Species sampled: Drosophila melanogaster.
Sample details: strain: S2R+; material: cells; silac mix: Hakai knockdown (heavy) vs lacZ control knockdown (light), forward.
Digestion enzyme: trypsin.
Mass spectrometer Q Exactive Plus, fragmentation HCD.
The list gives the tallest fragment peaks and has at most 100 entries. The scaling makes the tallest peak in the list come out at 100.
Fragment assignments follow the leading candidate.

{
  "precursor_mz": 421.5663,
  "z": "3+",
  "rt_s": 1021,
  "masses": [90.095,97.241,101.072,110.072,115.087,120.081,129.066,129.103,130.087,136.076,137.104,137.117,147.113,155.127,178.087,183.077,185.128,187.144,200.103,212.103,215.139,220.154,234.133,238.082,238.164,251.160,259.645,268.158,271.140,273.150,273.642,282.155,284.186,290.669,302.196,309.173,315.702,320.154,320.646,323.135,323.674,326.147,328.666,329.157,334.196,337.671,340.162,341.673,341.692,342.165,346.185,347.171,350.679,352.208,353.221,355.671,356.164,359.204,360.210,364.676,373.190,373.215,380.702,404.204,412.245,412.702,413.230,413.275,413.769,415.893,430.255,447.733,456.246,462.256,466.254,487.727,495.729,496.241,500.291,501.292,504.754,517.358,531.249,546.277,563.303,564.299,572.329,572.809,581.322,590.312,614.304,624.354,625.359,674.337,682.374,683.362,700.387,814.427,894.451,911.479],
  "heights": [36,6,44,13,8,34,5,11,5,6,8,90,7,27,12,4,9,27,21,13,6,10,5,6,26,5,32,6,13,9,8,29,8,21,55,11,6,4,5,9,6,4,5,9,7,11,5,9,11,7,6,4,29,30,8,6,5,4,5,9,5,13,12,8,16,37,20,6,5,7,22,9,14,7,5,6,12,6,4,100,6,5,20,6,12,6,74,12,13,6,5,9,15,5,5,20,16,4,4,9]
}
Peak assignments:
155.127  y1
302.196  y2
430.255  y3
501.292  y4
572.329  y5
700.387  y6
814.427  y7
911.479  y8
456.246  y8(2+)
581.322  y10(2+)
238.164  b2
352.208  b3
563.303  b5
282.155  b5(2+)
346.185  b6(2+)
137.117  y1-H2O
284.186  y2-H2O
412.245  y3-H2O
413.230  y3-NH3
683.362  y6-NH3
894.451  y8-NH3
447.733  y8-NH3(2+)
504.754  y9-NH3(2+)
572.809  y10-NH3(2+)
220.154  b2-H2O
334.196  b3-H2O
546.277  b5-NH3
273.150  b5-H2O(2+)
273.642  b5-NH3(2+)
674.337  b6-NH3
337.671  b6-NH3(2+)
373.190  b7-NH3(2+)
415.893  prec-NH3(3+)
200.103  int. QA
212.103  int. NP
251.160  int. K[Label:13C(6)15N(2)]N
271.140  int. QAA
326.147  int. NPN
340.162  int. PNQ
347.171  int. AQF
462.256  int. K[Label:13C(6)15N(2)]NPN
101.072  Imm-Q
120.081  Imm-F
Assignment: TK[Label:13C(6)15N(2)]NPNQAAQFK[Label:13C(6)15N(2)]
Reliability: secure
Molecular formula: C42[13C]12H87N13[15N]4O17
Precursor error: +1.7 ppm
Backbone bonds with an ion: 10 of 10
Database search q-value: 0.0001